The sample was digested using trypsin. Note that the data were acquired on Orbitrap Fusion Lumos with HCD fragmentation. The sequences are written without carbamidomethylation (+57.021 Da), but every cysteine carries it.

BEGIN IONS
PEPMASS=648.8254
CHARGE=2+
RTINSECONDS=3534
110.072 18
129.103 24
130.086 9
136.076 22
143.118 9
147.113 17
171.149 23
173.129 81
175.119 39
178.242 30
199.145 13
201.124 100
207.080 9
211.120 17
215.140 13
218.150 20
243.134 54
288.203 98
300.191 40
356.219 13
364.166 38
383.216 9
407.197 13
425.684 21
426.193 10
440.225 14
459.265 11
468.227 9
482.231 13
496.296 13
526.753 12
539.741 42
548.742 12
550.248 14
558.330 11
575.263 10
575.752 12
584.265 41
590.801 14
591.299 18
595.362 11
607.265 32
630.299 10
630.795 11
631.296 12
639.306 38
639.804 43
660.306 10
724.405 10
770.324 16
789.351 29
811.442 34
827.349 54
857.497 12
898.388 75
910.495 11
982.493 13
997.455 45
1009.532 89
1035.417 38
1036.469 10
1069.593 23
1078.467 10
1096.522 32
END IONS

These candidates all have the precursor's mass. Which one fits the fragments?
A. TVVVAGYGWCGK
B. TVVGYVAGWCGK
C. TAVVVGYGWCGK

Candidate A. A count of matched b and y ions gives 11 for A, 8 for B and 6 for C.

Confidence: confident
Assignments: [(147.11, "y1"), (364.17, "y3"), (550.25, "y4"), (607.27, "y5"), (770.32, "y6"), (827.35, "y7"), (898.39, "y8"), (997.46, "y9"), (1096.52, "y10"), (201.12, "b2"), (300.19, "b3"), (129.10, "y1-H2O"), (130.09, "y1-NH3"), (173.13, "a2"), (136.08, "imm. Y")]